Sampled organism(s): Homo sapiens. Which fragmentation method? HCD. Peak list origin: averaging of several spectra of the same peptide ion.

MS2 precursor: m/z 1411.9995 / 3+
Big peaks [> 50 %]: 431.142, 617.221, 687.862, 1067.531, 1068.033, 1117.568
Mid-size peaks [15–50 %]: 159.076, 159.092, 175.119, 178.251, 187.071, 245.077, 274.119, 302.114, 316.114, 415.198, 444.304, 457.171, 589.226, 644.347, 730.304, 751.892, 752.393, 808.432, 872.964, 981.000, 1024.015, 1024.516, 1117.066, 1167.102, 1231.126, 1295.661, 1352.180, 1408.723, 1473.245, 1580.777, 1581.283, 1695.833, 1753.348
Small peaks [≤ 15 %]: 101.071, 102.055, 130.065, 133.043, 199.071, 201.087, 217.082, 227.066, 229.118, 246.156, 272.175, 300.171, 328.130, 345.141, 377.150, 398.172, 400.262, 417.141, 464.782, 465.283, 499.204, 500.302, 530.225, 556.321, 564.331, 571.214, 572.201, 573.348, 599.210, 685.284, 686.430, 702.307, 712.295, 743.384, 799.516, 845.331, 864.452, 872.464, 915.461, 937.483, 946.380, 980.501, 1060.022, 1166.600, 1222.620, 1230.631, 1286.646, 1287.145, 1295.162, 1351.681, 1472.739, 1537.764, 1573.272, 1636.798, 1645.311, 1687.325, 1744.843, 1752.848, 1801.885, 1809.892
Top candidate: DAEDWLDTQSEELNQQVVSSSEQLQSC(+57.02)QAEIIELRR
Match confidence: near certain
Modifications: carbamidomethylation on C27 | Matched intensity: 82% | Species: Homo sapiens
Annotation:
ion	m/z
imm(Q)	101.07
imm(E)	102.06
imm(C(cam))	133.04
a2	159.08
imm(W)	159.09
y1	175.12
b2	187.07
int. DT-H2O	199.07
int. AE	201.09
int. DT	217.08
int. ED-H2O	227.07
int. LD	229.12
int. ED	245.08
int. WL-CO	272.18
int. DW-CO	274.12
int. WL	300.17
int. DW	302.11
b3	316.11
int. DTQ	345.14
y6(2+)	400.26
int. DWL	415.20
b4	431.14
y3	444.30
y7(2+)	464.78
y8(2+)	500.30
int. DWLD	530.23
y4-NH3	556.32
y9(2+)	564.33
y4	573.35
a5	589.23
b5-H2O	599.21
b5	617.22
y10(2+)	644.35
y5	686.43
y11(2+)	687.86
a6	702.31
b6-H2O	712.30
b6	730.30
y12-NH3(2+)	743.38
y12(2+)	751.89
y12(2+) iso1	752.39
y6	799.52
y13(2+)	808.43
b7	845.33
y14(2+)	872.46
y14(2+) iso1	872.96
b8	946.38
y16(2+)	980.50
y16(2+) iso1	981.00
y17(2+)	1024.02
y17(2+) iso1	1024.52
y18(2+)	1067.53
y18(2+) iso1	1068.03
y19(2+)	1117.07
y19(2+) iso1	1117.57
y20(2+)	1166.60
y20(2+) iso1	1167.10
y21(2+)	1230.63
y21(2+) iso1	1231.13
y23(2+)	1351.68
y23(2+) iso1	1352.18
y25(2+)	1472.74
y25(2+) iso1	1473.25
y27(2+)	1580.78
y27(2+) iso1	1581.28
y30(2+)	1752.85
y30(2+) iso1	1753.35